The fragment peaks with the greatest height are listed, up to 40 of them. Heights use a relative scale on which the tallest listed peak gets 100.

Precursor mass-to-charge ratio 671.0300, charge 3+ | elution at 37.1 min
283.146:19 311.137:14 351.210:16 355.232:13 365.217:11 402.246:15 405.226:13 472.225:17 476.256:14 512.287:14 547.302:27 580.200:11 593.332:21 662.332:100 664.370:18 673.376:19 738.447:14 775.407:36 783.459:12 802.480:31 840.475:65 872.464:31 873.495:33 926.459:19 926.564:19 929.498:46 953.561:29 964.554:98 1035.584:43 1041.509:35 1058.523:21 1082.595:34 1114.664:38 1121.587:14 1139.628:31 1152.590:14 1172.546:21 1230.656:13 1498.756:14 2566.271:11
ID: LIRDVWGIEGPIDAAFT(-h2o)R [85%]; alternatively none of these [15%]
Modifications: dehydration on T17
Molecular formula: C93H143N25O25
Cleavages seen: 10 of 17
Observed mass: 2010.068 Da
Interpreted peaks: 405.226 is y3 | 476.256 is y4 | 547.302 is y5 | 662.332 is y6 | 775.407 is y7 | 783.459 is b6 | 840.475 is b7 | 872.464 is y8 | 929.498 is y9 | 953.561 is b8 | 1041.509 is y10-NH3 | 1058.523 is y10 | 1082.595 is b9 | 1139.628 is b10

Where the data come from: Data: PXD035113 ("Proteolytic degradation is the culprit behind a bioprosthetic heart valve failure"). The material is from Homo sapiens. Protease: trypsin. Spectra from maXis.